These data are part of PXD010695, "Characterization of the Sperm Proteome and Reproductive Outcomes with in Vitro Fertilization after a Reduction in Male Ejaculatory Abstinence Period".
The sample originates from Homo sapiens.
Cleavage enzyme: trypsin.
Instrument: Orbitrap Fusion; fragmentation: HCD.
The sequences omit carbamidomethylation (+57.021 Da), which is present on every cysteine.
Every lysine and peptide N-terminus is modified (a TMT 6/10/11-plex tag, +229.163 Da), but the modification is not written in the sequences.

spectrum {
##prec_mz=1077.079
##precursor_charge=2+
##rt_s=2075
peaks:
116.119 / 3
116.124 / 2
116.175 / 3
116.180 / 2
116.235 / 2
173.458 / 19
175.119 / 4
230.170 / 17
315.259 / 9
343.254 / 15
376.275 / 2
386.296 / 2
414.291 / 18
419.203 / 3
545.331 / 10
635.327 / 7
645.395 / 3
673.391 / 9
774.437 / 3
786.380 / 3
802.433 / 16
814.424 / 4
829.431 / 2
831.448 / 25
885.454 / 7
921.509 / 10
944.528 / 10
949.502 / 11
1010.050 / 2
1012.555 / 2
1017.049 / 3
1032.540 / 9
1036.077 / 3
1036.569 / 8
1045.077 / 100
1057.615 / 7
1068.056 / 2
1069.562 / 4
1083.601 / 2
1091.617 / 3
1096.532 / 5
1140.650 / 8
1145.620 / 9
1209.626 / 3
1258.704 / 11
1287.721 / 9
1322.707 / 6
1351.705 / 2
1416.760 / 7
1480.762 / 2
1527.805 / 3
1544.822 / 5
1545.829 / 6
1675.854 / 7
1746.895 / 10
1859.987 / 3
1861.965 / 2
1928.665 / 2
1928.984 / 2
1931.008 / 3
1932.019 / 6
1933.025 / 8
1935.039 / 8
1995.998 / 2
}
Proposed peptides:
#1 LAMQEFM(ox)ILPVGAANFR (confidence 99%)
Monoisotopic mass: 2152.1376 Da | Explained intensity: 77% | Backbone bonds with an ion: 11 of 16 | Protein match: Alpha-enolase (ENO1, P06733) | Protein positions: 163-179 | Species: Homo sapiens | Measured neutral mass: 2152.143 Da
Assignments: 175.119 (y1), 230.170 (tag ion), 315.259 (a1), 343.254 (b1), 386.296 (a2), 414.291 (b2), 419.203 (y3-NH3), 545.331 (b3), 635.327 (y6), 645.395 (a4), 673.391 (b4), 774.437 (a5), 802.433 (b5), 814.424 (y8-NH3), 831.448 (y8), 921.509 (a6), 944.528 (y9), 949.502 (b6), 1032.540 (b7-CH4SO), 1045.077 (prec-CH4SO^2+), 1057.615 (y10), 1096.532 (b7), 1140.650 (y11-CH4SO), 1145.620 (b8-CH4SO), 1209.626 (b8), 1258.704 (b9-CH4SO), 1287.721 (y12-CH4SO), 1322.707 (b9), 1416.760 (y13-CH4SO), 1480.762 (y13), 1544.822 (y14-CH4SO), 1545.829 (y14-CH4SO iso1), 1675.854 (y15-CH4SO), 1746.895 (y16-CH4SO)